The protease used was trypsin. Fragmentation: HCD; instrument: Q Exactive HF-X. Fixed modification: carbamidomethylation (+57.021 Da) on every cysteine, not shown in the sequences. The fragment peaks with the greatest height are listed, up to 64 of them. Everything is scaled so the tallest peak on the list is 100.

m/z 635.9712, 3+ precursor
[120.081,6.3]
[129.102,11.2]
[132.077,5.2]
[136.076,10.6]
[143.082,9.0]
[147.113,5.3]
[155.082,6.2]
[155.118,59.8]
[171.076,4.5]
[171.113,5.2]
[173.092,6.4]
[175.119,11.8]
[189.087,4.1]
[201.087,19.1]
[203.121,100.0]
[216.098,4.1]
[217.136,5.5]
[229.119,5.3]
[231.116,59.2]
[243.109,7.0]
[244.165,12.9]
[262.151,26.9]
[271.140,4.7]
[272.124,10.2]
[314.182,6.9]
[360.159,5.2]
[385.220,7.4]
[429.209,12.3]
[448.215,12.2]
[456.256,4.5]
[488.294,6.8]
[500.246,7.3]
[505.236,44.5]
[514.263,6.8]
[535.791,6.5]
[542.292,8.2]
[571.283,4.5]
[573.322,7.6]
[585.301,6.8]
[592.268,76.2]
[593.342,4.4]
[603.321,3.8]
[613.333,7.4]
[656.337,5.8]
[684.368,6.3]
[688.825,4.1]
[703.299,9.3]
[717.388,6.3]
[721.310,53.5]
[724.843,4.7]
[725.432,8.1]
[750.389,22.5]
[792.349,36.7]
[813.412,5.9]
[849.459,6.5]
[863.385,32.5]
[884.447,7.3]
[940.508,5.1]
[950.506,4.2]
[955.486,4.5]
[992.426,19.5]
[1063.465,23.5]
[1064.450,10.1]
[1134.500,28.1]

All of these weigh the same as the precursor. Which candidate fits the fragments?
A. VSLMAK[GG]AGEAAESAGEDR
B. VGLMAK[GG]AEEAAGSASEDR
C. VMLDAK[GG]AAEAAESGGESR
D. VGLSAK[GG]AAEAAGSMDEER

Answer: C, VMLDAK[GG]AAEAAESGGESR. Matched fragment ions of the b and y series: 1 for A, 5 for B, 13 for C and 2 for D.

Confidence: high, 99%
Labelled peaks: AA internal (143.082), AE-CO internal (173.092), y1 (175.119), AE internal (201.087), a2 (203.121), y4-NH3(2+) (216.098), LD internal (229.119), b2 (231.116), y2 (262.151), AAE internal (272.124), AK[GG] internal (314.182), MLD internal (360.159), AK[GG]A internal (385.220), DAK[GG] internal (429.209), y4 (448.215), AK[GG]AA internal (456.256), DAK[GG]A internal (500.246), y5 (505.236), K[GG]AAE internal (514.263), LDAK[GG] internal (542.292), y6 (592.268), y13(2+) (688.825), y7-H2O (703.299), y7 (721.310), y8 (792.349), y9 (863.385), y10 (992.426), y11 (1063.465), y12 (1134.500)